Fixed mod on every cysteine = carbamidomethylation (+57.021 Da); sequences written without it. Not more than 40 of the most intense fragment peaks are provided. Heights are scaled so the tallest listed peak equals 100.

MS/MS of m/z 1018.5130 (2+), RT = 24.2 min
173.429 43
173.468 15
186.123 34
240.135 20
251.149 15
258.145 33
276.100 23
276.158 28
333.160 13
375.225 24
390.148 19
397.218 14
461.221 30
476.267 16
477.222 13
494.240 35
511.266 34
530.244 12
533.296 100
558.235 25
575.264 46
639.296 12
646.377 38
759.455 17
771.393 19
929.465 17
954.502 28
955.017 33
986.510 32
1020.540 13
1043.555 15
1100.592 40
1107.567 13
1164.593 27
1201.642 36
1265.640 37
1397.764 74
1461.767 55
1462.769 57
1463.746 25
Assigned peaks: 276.16: y2, 375.23: y3, 476.27: y4, 533.30: y5, 646.38: y6, 759.46: y7, 1020.54: y10, 1107.57: y11, 1164.59: y12, 1265.64: y13, 1461.77: y15, 186.12: b2, 333.16: b3, 461.22: b4, 575.26: b5, 771.39: b7, 929.47: b9, 639.30: b13^2+, 258.15: y2-H2O, 1100.59: y12-CH4SO, 1201.64: y13-CH4SO, 1397.76: y15-CH4SO, 397.22: b4-CH4SO, 511.27: b5-CH4SO, 558.24: b5-NH3, 986.51: precursor-CH4SO^2+, 276.10: internal M(+15.99)Q, 390.15: internal M(+15.99)QN, 1462.77: y15 M+1
Peptide: GKM(+15.99)QNPVTGSGGM(+15.99)LIGTVEK, probability 0.99
Mods: oxidation on M3 and oxidation on M13; Molecular formula: C84H146N24O30S2; Calculated mass: 2035.0078 Da; Precursor neutral mass: 2035.011 Da

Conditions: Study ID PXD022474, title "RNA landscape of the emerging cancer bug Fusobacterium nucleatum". Organism(s): Fusobacterium nucleatum subsp. nucleatum ATCC 23726. The enzyme used for digestion was trypsin. Mass spectrometer Orbitrap Fusion, fragmentation HCD.